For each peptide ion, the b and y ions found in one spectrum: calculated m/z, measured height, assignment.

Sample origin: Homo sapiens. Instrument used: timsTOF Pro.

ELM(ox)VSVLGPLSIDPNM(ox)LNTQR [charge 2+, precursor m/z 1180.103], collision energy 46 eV
390.169 50 b3
489.238 28 b4
518.268 10 y4
576.270 100 b5
631.352 39 y5
675.338 41 b6
778.388 49 y6
788.422 49 b7
845.444 29 b8
989.483 40 y8
1055.581 47 b10
1104.510 25 y9
1142.613 11 b11
1217.594 57 y10
1255.697 69 b12
1304.626 30 y11
1370.724 34 b13
1417.710 29 y12
1514.763 23 y13
1571.785 53 y14

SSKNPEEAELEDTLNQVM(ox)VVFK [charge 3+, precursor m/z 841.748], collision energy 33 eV
294.181 56 y2
393.250 58 y3
417.209 50 b4
433.744 34 y7²⁺
486.717 25 b9²⁺
490.765 37 y8²⁺
492.318 34 y4
543.259 56 b10²⁺
547.307 47 y9²⁺
607.780 58 b11²⁺
639.353 58 y5
665.294 36 b12²⁺
715.818 15 b13²⁺
738.422 40 y6
772.347 16 b7
772.360 100 b14²⁺
776.408 27 y13²⁺
829.381 55 b15²⁺
840.929 62 y14²⁺
843.384 33 b8
866.480 17 y7
893.411 45 b16²⁺
940.969 29 y16²⁺
942.945 30 b17²⁺
972.427 16 b9
980.523 47 y8
1016.462 23 b18²⁺
1054.017 41 y18²⁺
1065.997 8 b19²⁺
1085.511 16 b10
1093.607 34 y9
1111.038 42 y19²⁺
1115.531 47 b20²⁺
1329.580 7 b12

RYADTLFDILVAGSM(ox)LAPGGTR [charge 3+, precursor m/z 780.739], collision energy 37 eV
244.135 16 y5²⁺
276.167 2 y2
333.188 20 y3
360.687 3 b6²⁺
390.210 11 y4
434.222 7 b7²⁺
453.229 34 y9²⁺
487.262 100 y5
491.735 32 b8²⁺
506.236 13 b4
517.258 15 y11²⁺
548.277 32 b9²⁺
558.299 18 y6
566.793 13 y12²⁺
604.819 36 b10²⁺
607.283 15 b5
623.335 23 y13²⁺
654.353 16 b11²⁺
671.383 25 y7
689.872 15 b12²⁺
718.383 14 b13²⁺
720.367 44 b6
818.419 17 y8
835.416 2 b15²⁺
867.436 12 b7
867.466 10 y17²⁺
905.451 6 y9
962.472 19 y10
982.463 22 b8
1004.514 3 b19²⁺
1033.025 17 b20²⁺
1033.510 21 y11
1095.547 23 b9
1132.578 28 y12
1208.631 21 b10
1307.699 15 b11
1358.746 10 y14
1378.737 20 b12

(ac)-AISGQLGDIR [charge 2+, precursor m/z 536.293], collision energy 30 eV
227.139 8 b2
314.171 9 b3
499.251 6 b5
573.336 1 y5
701.394 16 y6
758.416 100 y7
845.448 57 y8
897.468 7 b9

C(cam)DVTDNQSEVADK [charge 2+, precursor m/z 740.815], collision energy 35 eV
262.140 46 y2
276.065 100 b2
333.177 46 y3
375.133 36 b3
432.245 50 y4
476.181 20 b4
561.288 50 y5
591.208 24 b5
648.320 41 y6
705.251 37 b6
776.378 30 y7
890.421 17 y8
1005.448 25 y9
1049.384 44 b9
1106.496 26 y10
1148.452 33 b10
1205.564 42 y11
1219.490 7 b11
1334.516 15 b12

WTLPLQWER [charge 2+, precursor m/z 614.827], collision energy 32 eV
288.134 37 b2
304.162 23 y2
401.218 17 b3
490.241 58 y3
498.271 19 b4
618.299 33 y4
731.383 25 y5
739.414 12 b6
828.436 100 y6
941.520 19 y7
1042.568 25 y8

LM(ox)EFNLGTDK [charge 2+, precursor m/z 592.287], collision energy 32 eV
261.127 70 b2
262.140 68 y2
363.187 90 y3
390.169 90 b3
420.209 77 y4
533.293 92 y5
537.238 64 b4
647.336 61 y6
651.281 55 b5
764.365 21 b6
794.404 69 y7
923.447 100 y8
1070.482 33 y9

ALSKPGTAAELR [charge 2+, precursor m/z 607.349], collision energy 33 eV
400.255 34 b4
417.246 44 y3
488.283 42 y4
497.308 18 b5
554.330 12 b6
559.320 36 y5
660.367 8 y6
717.389 18 y7
797.452 36 b9
814.442 100 y8
926.494 10 b10
942.537 18 y9
1029.569 34 y10

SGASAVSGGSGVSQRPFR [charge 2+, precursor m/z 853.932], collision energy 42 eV
374.167 93 b5
419.240 65 y3
473.235 100 b6
575.341 45 y4
761.342 56 b10
917.432 27 b12
1385.677 46 b16
1532.745 27 b17

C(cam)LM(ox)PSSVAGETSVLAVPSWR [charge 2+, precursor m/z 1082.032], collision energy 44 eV
274.122 27 b2
361.198 20 y2
421.157 82 b3
448.230 32 y3
518.210 30 b4
545.283 100 y4
605.242 13 b5
644.352 41 y5
692.274 29 b6
715.389 33 y6
791.343 18 b7
828.473 11 y7
862.380 16 b8
919.401 23 b9
927.541 15 y8
1014.573 35 y9
1048.444 23 b10
1115.621 20 y10
1149.491 13 b11
1244.663 20 y11
1301.685 20 y12
1372.722 20 y13
1471.790 12 y14
1558.822 5 y15
1618.781 26 b16

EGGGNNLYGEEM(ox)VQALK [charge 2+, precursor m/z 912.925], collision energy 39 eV
260.197 60 y2
331.234 100 y3
415.157 91 b5
459.293 91 y4
529.200 94 b6
558.361 54 y5
642.284 54 b7
705.396 76 y6
805.348 82 b8
834.439 72 y7
862.369 42 b9
963.482 79 y8
1020.503 33 y9
1183.566 98 y10
1296.650 63 y11
1366.558 18 b13
1410.693 58 y12
1494.617 81 b14

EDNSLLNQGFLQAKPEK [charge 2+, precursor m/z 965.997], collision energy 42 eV
373.208 100 y3
501.303 84 y4
559.236 70 b5
572.340 84 y5
700.399 66 y6
914.421 67 b8
960.551 29 y8
971.443 62 b9
1017.573 67 y9
1145.631 14 y10
1259.674 13 y11

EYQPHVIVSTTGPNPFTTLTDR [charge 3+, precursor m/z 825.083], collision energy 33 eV
290.146 31 y2
391.194 45 y3
475.751 45 y8²⁺
504.278 12 y4
581.299 100 y10²⁺
605.325 30 y5
609.809 45 y11²⁺
660.333 32 y12²⁺
706.373 37 y6
762.378 15 b14²⁺
803.907 33 y15²⁺
853.441 28 y7
860.449 14 y16²⁺
867.436 23 b7
950.494 14 y8
966.504 26 b8
1027.039 31 y19²⁺
1042.028 37 b19²⁺
1053.536 12 b9
1064.537 7 y9
1092.552 17 b20²⁺
1161.590 7 y10
1255.632 32 b11
1312.653 25 b12
1507.739 7 y14

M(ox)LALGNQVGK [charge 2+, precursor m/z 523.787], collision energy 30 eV
261.127 52 b2
332.164 32 b3
545.304 15 y5
602.326 100 y6
616.312 44 b6
715.410 54 y7
786.447 35 y8
899.531 27 y9